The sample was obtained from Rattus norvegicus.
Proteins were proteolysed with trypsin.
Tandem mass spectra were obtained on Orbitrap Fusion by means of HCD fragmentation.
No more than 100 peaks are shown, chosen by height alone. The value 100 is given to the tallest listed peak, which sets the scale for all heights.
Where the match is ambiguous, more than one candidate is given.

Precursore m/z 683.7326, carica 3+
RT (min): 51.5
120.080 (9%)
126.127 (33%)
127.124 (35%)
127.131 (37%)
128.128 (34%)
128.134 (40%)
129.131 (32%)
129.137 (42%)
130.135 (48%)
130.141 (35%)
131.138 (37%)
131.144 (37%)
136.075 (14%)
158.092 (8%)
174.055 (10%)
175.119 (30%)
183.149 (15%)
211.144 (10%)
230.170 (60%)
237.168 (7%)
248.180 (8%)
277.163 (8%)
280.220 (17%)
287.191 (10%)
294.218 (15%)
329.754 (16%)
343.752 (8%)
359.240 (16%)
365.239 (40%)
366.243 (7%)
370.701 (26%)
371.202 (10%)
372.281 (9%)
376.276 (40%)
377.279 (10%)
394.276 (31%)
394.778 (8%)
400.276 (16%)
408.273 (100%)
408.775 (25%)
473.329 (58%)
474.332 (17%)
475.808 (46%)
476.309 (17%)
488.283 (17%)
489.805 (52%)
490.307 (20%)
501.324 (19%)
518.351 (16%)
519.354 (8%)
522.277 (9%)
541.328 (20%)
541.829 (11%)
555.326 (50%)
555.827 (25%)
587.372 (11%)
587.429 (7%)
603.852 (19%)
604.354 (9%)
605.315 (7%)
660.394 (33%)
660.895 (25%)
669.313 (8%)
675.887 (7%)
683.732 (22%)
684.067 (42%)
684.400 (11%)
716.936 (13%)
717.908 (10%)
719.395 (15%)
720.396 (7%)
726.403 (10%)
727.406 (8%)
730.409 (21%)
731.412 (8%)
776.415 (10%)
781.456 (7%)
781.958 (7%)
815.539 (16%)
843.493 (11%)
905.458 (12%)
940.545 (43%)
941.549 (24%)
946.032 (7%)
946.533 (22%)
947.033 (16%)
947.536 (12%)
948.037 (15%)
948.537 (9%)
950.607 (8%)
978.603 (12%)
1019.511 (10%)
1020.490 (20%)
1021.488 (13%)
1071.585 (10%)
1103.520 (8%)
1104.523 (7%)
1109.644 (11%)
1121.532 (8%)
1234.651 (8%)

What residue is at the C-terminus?
Arginine (R)

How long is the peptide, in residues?
The peptide has 13 residues.

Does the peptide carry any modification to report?
Yes, report a TMT 6/10/11-plex tag on the N-terminus and a TMT 6/10/11-plex tag on K1.

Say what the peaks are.
408.273 (b3++), 230.170 (intact tag), 489.805 (b4++), 555.326 (b5++), 130.135 (reporter), 940.545 (y8), 684.067 (parent+++ 13C), 129.137 (reporter), 128.134 (reporter), 131.138 (reporter), 127.131 (reporter), 131.144 (reporter), 130.141 (reporter), 127.124 (reporter), 128.128 (reporter), 126.127 (reporter), 660.394 (b7++), 129.131 (reporter), 175.119 (y1), 555.827 (b5++ 13C), 660.895 (b7++ 13C), 408.775 (b3++ 13C), 941.549 (y8 13C), 683.732 (parent+++), 730.409 (y6), 490.307 (b4++ 13C), 603.852 (b6++), 488.283 (y4), 359.240 (y3), 815.539 (b3), 294.218 (b1++), 136.075 (immonium Y), 716.936 (b8++), 978.603 (b4), 843.493 (y7), 1109.644 (b5), 684.400 (parent+++ 13C2), 1071.585 (y9), 604.354 (b6++ 13C), 731.412 (y6 13C), 1234.651 (y10), 343.752 (b2++), 950.607 (a4), 158.092 (y1-NH3), 781.456 (b9++), 587.429 (b1), 781.958 (b9++ 13C)

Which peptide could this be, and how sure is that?
[TMT6plex]-K[TMT6plex]VEYMPLLEEALR
Confidence in the match: confident, 99%

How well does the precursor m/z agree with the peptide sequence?
Calculated m/z 683.7321 implies an error of +0.7 ppm.

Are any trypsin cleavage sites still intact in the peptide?
Count: 1. Location: after K1.